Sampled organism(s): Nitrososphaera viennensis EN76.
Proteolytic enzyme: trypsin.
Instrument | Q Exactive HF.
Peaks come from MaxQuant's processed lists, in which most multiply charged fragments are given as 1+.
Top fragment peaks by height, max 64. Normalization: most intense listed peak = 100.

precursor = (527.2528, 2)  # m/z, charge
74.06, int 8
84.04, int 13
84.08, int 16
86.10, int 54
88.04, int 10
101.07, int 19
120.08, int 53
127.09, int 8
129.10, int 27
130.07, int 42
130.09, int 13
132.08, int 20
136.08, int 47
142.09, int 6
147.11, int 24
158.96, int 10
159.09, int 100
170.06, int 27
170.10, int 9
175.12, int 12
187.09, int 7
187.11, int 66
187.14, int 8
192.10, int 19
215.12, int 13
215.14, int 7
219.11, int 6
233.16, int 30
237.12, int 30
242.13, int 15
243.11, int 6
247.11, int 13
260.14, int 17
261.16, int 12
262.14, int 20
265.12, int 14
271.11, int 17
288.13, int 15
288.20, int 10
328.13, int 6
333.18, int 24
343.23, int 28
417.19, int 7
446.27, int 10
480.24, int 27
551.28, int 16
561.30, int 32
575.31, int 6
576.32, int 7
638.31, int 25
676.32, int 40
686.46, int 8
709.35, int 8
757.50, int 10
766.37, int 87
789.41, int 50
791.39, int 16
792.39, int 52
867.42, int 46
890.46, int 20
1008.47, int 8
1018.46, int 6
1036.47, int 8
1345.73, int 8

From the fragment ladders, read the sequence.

In neutral form, the 2+ precursor at m/z 527.2528 has a mass of 1052.491 Da.

y ladder, starting at 19.018 for water plus a proton, read from the C-terminus:
y1 147.11: +128.09 = K
y2 262.14: +115.03 = D
y3 333.18: +71.04 = A
y4 480.24: +147.06 = F
y5 551.28: +71.04 = A
y6 638.31: +87.03 = S
y7 709.35: +71.04 = A
y8 766.37: +57.02 = G
y9 867.42: +101.05 = T
Whole peptide (MH+) minus the last y ion: 186.08 = W

So the match is WTGASAFADK, and its mass works out to 1052.493 Da.

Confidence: 99%
Ions assigned:
| m/z | ion |
|---|---|
| 74.06 | imm(T) |
| 84.08 | imm(K-NH3) |
| 88.04 | imm(D) |
| 120.08 | imm(F) |
| 129.10 | y(1)-H2O |
| 130.09 | y(1)-NH3 |
| 147.11 | y(1) |
| 159.09 | imm(W) |
| 260.14 | a(2) |
| 262.14 | y(2) |
| 288.13 | b(2) |
| 333.18 | y(3) |
| 480.24 | y(4) |
| 551.28 | y(5) |
| 638.31 | y(6) |
| 709.35 | y(7) |
| 766.37 | y(8) |
| 867.42 | y(9) |